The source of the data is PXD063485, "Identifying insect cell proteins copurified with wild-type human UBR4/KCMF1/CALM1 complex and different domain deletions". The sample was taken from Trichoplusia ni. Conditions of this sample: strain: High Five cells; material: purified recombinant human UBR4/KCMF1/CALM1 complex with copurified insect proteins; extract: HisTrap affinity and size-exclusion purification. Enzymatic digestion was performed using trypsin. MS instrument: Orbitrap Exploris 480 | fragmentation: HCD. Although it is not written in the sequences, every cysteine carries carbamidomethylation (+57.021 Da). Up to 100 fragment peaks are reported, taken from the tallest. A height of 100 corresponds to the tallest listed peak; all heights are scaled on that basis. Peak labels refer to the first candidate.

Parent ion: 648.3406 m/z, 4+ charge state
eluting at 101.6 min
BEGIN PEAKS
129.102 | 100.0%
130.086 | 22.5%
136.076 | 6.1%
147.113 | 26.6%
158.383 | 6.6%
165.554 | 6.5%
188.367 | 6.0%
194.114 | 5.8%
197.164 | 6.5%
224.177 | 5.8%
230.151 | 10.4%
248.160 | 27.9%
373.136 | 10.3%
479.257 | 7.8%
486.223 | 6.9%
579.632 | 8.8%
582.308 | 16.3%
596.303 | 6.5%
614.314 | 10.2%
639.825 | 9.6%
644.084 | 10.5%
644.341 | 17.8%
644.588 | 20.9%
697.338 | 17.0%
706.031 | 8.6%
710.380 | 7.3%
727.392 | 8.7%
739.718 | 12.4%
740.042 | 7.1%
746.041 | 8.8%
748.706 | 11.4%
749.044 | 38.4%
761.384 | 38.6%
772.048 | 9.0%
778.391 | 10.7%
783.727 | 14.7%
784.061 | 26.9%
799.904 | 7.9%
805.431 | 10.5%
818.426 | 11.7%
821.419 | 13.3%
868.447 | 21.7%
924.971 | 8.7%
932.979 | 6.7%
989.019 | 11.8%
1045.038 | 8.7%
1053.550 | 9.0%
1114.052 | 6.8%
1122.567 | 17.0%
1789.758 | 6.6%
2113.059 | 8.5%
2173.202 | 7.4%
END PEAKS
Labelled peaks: y1 +K 147.113; y2 +T 248.160; y7 805.431; y10^2+ +MAR 582.308; y11^2+ +D 639.825; y12^2+ +D 697.338; y13^2+ +K 761.384; y15^2+ +TL 868.447; y17^2+ +LQ 989.019; y18^2+ +E 1053.550; y20^3+ +NE 783.727; y21^3+ +L 821.419; b5 614.314; b6 +L 727.392; b19^2+ 1122.567; b19^3+ 748.706; y1-H2O 129.102; y1-NH3 130.086; y2-H2O 230.151; y18-NH3^2+ 1045.038; b2-H2O 224.177; b5-H2O 596.303; b6-NH3 710.380; b19-NH3^2+ 1114.052; precursor-NH3^4+ 644.084; int(NEE) 373.136; int(LNEE) 486.223; y20^3+ isotope 784.061
Sequence: KLNEELQTLKDDMARVTEEVTK
Estimated confidence: firm, 99%
Runners-up: none in contention
Modifications: none
Molecular formula: C109H188N30O40S
Precursor error: +0.5 ppm
Intensity explained: 66%
Cleavages seen: 14 of 21
Protein match: Nucleoprotein TPR (LOC113495827, A0A7E5VQQ7)
Position in protein: 1432-1453
Species: Trichoplusia ni
Precursor neutral mass: 2589.333 Da